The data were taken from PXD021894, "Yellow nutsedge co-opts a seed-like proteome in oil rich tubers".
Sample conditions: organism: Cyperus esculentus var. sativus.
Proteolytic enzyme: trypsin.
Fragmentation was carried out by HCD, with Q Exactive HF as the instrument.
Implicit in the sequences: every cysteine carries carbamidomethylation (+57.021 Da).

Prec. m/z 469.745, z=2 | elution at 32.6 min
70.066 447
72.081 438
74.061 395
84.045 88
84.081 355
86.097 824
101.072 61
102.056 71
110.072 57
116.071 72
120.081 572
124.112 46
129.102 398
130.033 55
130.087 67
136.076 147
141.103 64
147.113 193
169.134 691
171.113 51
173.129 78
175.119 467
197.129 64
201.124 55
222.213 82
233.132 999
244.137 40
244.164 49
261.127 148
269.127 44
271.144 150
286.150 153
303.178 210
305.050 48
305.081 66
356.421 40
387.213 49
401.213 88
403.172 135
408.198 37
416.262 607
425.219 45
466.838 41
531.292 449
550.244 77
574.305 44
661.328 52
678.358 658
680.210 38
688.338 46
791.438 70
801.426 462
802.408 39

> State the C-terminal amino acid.
Arginine (R)

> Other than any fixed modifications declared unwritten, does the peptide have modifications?
Yes, oxidation on M1.

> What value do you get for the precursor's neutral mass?
937.475 Da [(m/z − 1.00728) × 2].

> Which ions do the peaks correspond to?
175.119 is y1 | 303.178 is y2 | 416.262 is y3 | 531.292 is y4 | 678.358 is y5 | 791.438 is y6 | 261.127 is b2 | 408.198 is b3 | 286.150 is y2-NH3 | 661.328 is y5-NH3 | 197.129 is b2-CH4SO | 233.132 is a2 | 84.045 is immonium Q-NH3 | 86.097 is immonium L/I | 101.072 is immonium Q | 120.081 is immonium F

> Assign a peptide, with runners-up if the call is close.
M[Oxidation]LFDIQR 99%

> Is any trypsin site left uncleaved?
None.

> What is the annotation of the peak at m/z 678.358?
At m/z 678.358: y5, corresponding to the last 5 residues (FDIQR), charge 1+.

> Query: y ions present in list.
y1, y2, y3, y4, y5 and y6.

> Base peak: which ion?
m/z 233.132, ion a2, the first 2 residues (ML), charge 1+, minus CO.